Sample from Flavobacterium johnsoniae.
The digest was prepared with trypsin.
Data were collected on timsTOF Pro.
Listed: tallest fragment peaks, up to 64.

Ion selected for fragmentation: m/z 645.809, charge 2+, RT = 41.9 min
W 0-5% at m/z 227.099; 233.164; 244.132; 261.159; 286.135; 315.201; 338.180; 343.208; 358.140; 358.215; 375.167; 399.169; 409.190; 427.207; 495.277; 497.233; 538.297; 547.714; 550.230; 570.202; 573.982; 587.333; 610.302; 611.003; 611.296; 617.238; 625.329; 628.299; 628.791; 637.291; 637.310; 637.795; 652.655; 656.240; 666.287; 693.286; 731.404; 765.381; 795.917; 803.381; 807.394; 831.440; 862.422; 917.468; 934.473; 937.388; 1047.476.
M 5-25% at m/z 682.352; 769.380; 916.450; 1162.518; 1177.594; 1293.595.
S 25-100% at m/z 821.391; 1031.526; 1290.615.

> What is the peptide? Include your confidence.
KDMFSGSLSYR [99%]

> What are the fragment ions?
b2-NH3 at 227.10, b2 at 244.13, y2 at 338.18, b3-NH3 at 358.14, b3 at 375.17, y4 at 538.30, y5 at 625.33, p-NH3++ at 637.29, p-NH3++ isotope at 637.80, b6 at 666.29, y6 at 682.35, y7 at 769.38, y8 at 916.45, y9 at 1047.48, y10 at 1162.52, p at 1290.62

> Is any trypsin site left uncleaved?
Uncut after K1; total 1.

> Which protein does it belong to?
TonB-dependent receptor (BKM63_02620, A0A1J7BWV9), residues 161 to 171.

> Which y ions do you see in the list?
y2, y4, y5, y6, y7, y8, y9 and y10.

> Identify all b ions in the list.
b2, b3 and b6.